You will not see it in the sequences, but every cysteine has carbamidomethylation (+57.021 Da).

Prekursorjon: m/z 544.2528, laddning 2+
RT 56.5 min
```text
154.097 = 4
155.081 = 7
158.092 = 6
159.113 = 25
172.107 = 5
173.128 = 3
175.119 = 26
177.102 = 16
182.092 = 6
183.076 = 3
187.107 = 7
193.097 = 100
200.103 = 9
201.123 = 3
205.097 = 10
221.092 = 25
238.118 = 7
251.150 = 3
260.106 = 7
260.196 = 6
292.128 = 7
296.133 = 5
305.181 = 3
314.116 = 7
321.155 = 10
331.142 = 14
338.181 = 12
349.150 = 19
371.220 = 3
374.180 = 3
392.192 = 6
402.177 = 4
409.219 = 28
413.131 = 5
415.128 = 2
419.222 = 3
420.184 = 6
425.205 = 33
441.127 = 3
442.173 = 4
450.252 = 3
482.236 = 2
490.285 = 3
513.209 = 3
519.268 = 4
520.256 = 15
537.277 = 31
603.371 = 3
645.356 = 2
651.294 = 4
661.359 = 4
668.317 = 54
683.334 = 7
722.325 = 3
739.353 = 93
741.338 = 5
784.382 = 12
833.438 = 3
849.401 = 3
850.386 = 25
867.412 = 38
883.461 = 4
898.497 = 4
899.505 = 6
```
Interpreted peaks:
y1-NH3: 158.092
int(QA-CO): 172.107
y1: 175.119
a2: 193.097
int(QA): 200.103
b2: 221.092
int(MQ): 260.106
int(YQ): 292.128
a3: 321.155
b3-H2O: 331.142
y2: 338.181
b3: 349.150
y3-NH3: 392.192
b4-H2O: 402.177
y3: 409.219
b4: 420.184
y4-H2O: 519.268
y4: 537.277
y5-NH3: 651.294
y5: 668.317
y6-NH3: 722.325
y6: 739.353
y7-NH3: 850.386
y7: 867.412
Putative peptide: GYQAMQAYR, probability 99%
Molecular formula: C47H70N14O14S
Theoretical neutral mass: 1086.4917 Da
Precursor mass error: -0.6 ppm
Bonds covered: 7 of 8
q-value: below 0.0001
Protein match: Serine acetyltransferase (cysE, Q5LR82)
Residues: 112-120
Neutral mass: 1086.491 Da
Looks chimeric with: SVSAHLTELK, charge 2, m/z 542.80; its peaks: b2 187.107, y2 260.196, b5 482.236, y4 490.285, y5 603.371, y8 898.497

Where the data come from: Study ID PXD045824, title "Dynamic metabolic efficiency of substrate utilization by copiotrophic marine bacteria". Species in the dataset: Alteromonas macleodii and Ruegeria pomeroyi DSS-3. The digest was prepared with trypsin. Instrument of acquisition: Orbitrap Fusion.